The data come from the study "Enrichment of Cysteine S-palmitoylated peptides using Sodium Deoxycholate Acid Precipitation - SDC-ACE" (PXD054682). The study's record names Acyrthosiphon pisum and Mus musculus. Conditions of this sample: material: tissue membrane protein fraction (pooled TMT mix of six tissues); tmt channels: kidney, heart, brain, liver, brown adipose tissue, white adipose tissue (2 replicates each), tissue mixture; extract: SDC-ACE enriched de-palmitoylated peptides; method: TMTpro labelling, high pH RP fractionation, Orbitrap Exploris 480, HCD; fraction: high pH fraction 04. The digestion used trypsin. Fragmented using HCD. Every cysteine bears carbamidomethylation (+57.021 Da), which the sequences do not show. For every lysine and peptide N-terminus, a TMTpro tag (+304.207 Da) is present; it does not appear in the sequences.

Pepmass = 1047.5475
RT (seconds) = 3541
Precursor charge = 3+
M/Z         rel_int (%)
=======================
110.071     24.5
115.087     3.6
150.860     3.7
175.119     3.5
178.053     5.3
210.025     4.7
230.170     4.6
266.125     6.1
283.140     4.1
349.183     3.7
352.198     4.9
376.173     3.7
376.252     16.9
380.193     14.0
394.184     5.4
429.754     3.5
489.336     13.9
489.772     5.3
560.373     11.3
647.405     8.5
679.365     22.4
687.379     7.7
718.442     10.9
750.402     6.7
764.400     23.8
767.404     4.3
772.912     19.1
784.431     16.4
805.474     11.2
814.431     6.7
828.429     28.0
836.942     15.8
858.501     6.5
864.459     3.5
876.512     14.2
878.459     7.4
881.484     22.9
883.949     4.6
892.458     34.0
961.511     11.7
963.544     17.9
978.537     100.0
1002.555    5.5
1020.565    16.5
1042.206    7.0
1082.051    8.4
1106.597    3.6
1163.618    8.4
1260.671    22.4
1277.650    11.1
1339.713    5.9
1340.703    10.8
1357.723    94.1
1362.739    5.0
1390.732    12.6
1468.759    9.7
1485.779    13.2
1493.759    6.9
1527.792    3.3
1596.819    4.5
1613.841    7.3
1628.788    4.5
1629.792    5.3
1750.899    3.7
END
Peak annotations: 175.119 y1, 349.183 y3, 687.379 y6, 784.431 y7, 881.484 y8, 978.537 y9, 489.772 y9++, 1106.597 y10, 1163.618 y11, 1260.671 y12, 1357.723 y13, 679.365 y13++, 1485.779 y14, 1613.841 y15, 1750.899 y16, 376.252 b1, 489.336 b2, 560.373 b3, 647.405 b4, 718.442 b5, 805.474 b6, 876.512 b7, 963.544 b8, 1020.565 b9, 1277.650 b11, 1390.732 b12, 1527.792 b13, 764.400 b13++, 828.429 b14++, 892.458 b15++, 1082.051 b19++, 767.404 y7-NH3, 864.459 y8-NH3, 961.511 y9-NH3, 1339.713 y13-H2O, 1340.703 y13-NH3, 1468.759 y14-NH3, 1596.819 y15-NH3, 858.501 b7-H2O, 1002.555 b9-H2O, 883.949 b15-NH3++, 1362.739 a12, 266.125 int. HQ, 283.140 int. PGQ, 380.193 int. QPPG, 394.184 int. HQQ, 110.071 Imm-H
Potential peptides:
1) AIASASASGPCIHQQPPGQPPPPQLSSR (0.99)
Modifications: only the fixed ones; Elemental formula: C129[13C]7H219N39[15N]2O42S; Theoretical neutral mass: 3139.6158 Da; Mass error: +1.6 ppm; Bond coverage: 23 of 27; Neutral mass: 3139.621 Da; Order taken from the database: P10-C11, P23-L25